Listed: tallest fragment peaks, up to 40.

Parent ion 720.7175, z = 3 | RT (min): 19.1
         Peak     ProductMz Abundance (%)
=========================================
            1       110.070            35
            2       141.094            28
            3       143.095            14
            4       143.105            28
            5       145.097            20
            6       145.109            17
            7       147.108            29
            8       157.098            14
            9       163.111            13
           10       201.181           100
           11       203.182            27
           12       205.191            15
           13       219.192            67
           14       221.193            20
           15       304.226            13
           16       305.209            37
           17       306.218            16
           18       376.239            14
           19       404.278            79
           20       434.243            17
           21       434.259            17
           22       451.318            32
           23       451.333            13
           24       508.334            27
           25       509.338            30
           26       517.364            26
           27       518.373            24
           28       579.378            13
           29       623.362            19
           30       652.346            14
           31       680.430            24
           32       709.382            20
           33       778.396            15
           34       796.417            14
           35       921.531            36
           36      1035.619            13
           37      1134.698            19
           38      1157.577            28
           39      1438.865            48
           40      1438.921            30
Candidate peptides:
- [+304.2054]-EFAGSFVN[+0.9840]VSHTQK[+304.2054] [95%]
PTMs: an iTRAQ 8-plex tag on the N-terminus, deamidation on N8 and an iTRAQ 8-plex tag on K14; Formula: C83[13C]14H150N24[15N]2O29; Explained intensity: 19%; Cleavages seen: 7 of 13; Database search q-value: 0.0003; Observed mass: 2159.131 Da; Order not fixed by the main ion series: F2-G4, F6-N8, V9-H11
Ions assigned: [(110.07, "immonium H"), (434.26, "b1"), (451.32, "y1"), (579.38, "y2"), (680.43, "y3"), (709.38, "b4"), (778.40, "b5-H2O"), (796.42, "b5"), (1157.58, "b8")]

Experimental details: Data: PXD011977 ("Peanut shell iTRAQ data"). The sample was taken from Arachis hypogaea. Experimental condition: run type: fraction series; material: shell; extract: high-pH reversed-phase peptide fraction; itraq channels: mixed treatment conditions. The peptides result from digestion with trypsin. Measured on TripleTOF 5600.